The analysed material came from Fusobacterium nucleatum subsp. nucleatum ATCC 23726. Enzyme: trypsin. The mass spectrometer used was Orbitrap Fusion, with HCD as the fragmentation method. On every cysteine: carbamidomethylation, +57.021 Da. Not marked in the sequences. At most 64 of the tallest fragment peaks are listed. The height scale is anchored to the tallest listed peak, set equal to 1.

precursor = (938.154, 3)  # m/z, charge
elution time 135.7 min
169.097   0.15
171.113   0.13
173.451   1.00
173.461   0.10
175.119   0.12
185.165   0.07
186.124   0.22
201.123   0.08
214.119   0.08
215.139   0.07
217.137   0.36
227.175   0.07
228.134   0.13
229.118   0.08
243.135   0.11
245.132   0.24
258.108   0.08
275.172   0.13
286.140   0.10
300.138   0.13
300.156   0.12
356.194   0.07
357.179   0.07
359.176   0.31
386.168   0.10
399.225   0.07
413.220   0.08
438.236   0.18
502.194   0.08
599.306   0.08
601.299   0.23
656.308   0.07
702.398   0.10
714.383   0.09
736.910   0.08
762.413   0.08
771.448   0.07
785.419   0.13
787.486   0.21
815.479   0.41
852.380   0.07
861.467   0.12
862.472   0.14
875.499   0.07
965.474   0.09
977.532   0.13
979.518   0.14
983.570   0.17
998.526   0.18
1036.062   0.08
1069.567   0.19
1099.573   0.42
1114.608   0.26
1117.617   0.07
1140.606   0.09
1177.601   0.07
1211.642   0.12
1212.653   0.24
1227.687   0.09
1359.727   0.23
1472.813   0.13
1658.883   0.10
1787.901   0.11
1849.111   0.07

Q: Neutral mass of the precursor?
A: 2811.440 Da = 3 × (m/z − 1.00728).

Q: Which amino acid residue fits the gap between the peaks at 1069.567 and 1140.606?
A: The spacing comes out at 71.039. That corresponds to alanine (A), residue mass 71.037.

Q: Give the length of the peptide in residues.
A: 26 amino acid residues.

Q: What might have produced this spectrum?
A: RISPFTIPAMIENMAAGNIAIYYGAK (99%)

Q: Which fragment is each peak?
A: 201.123: y(2)-NH3, 275.172: y(3), 300.138: int. PAM, 356.194: int. AGNI, 357.179: int. IEN, 413.220: int. IPAM, 438.236: y(4), 601.299: y(5), 656.308: int. PAMIEN, 702.398: b(6), 714.383: y(6), 785.419: y(7), 787.486: a(7), 815.479: b(7), 983.570: b(9), 1069.567: y(10), 1114.608: b(10), 1140.606: y(11), 1211.642: y(12), 1227.687: b(11)
Likely interfering peptide: MLNVGDIIGLEGELFITHTEELTLR (3+), giving 175.119: y(1), 245.132: b(2), 359.176: b(3), 861.467: y(7), 998.526: y(8), 1099.573: y(9), 1212.653: y(10), 1359.727: y(11), 1472.813: y(12), 1658.883: y(14)